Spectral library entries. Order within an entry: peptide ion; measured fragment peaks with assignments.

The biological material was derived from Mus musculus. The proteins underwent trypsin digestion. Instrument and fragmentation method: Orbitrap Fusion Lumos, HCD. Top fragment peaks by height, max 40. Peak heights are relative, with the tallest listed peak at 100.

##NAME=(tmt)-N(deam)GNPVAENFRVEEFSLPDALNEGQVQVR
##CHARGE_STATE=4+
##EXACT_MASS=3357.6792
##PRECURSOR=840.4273
|mass/charge|intensity|Ion|
|-----|-----|-----|
|960.968|100|b15++|
|929.480|97|y8|
|686.394|83|y6|
|951.963|76|b15-H2O++|
|345.197|70|b1|
|516.262|53|b3|
|213.087|49|int(PD)|
|815.437|47|y7|
|843.918|47|b13++|
|1325.680|46|y12|
|1003.512|45||
|1017.510|43|b16++|
|284.124|39|int(PDA)|
|946.970|36||
|1123.549|33|b18++|
|917.453|29|b14++|
|1042.563|29|y9|
|1113.600|25|y10|
|1009.005|23|b16-NH3++|
|912.456|23|b7|
|402.246|21|y3|
|779.396|19|b12++|
|501.315|19|y4|
|175.119|19|y1|
|1228.628|18|y11|
|1308.655|16|y12-NH3|
|1661.826|14||
|903.454|14||
|216.098|14||
|829.920|13||
|1008.505|13||
|940.448|13||
|712.383|12|b5|
|178.205|12||
|1191.542|12||
|230.170|12|intact tag|
|185.092|11|int(PD-CO)|
|120.081|11|immonium F|
|945.963|10||
|1159.068|10|b19++|
Certainty: very likely, 95%

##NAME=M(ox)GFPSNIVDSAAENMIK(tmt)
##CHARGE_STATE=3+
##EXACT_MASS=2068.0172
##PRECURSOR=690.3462
|mass/charge|intensity|Ion|
|-----|-----|-----|
|376.276|100|y1|
|489.360|55|y2|
|178.204|33||
|230.170|30|intact tag|
|120.081|24|immonium F|
|565.317|23||
|473.328|18||
|734.443|17|y4|
|763.344|16|b7|
|187.071|16||
|352.133|14|b3|
|650.260|13|b6|
|863.485|12|y5|
|620.400|10|y3|
|248.181|10||
|412.220|9|int(PSNI)|
|178.198|9||
|299.135|9|int(PSN)|
|136.076|9||
|288.134|8|b3-CH4SO|
|227.102|7||
|576.392|7||
|201.123|7||
|504.335|7||
|463.308|7||
|390.714|7||
|205.064|7|b2|
|588.356|7||
|215.139|6||
|523.319|6||
|659.466|6||
|934.520|6|y6|
|741.470|6||
|356.145|6||
|384.224|5||
|229.118|5||
|753.434|5||
|487.308|5||
|477.324|5||
|243.134|5||
Certainty: near certain, 99%